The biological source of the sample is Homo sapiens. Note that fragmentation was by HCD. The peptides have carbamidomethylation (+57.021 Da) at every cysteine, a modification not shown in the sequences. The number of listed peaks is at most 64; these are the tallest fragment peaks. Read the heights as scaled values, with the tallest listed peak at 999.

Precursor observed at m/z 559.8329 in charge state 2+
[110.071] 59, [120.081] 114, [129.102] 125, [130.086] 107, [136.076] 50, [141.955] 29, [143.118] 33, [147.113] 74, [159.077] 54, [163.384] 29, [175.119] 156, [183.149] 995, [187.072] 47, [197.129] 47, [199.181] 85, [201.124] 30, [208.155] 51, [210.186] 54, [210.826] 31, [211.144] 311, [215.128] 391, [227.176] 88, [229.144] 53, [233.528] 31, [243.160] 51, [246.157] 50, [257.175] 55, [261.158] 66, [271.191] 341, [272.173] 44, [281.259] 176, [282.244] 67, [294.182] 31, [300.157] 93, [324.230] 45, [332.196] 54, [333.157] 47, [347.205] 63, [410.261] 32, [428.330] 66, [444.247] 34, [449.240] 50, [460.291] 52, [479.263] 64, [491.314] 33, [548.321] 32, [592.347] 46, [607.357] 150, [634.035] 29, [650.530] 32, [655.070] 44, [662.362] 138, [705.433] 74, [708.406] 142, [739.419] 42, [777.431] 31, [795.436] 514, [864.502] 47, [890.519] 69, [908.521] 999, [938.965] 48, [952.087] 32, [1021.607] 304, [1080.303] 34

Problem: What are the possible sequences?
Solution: PILSTFLTAR
Match probability: 99%

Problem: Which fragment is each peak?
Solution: 120.081 = imm(F), 175.119 = y1, 183.149 = a2, 199.181 = int. IL-CO, 201.124 = int. LS, 211.144 = b2, 227.176 = int. IL, 246.157 = y2, 324.230 = b3, 347.205 = y3, 449.240 = int. LSTF, 460.291 = y4, 607.357 = y5, 708.406 = y6, 777.431 = y7-H2O, 795.436 = y7, 890.519 = y8-H2O, 908.521 = y8, 1021.607 = y9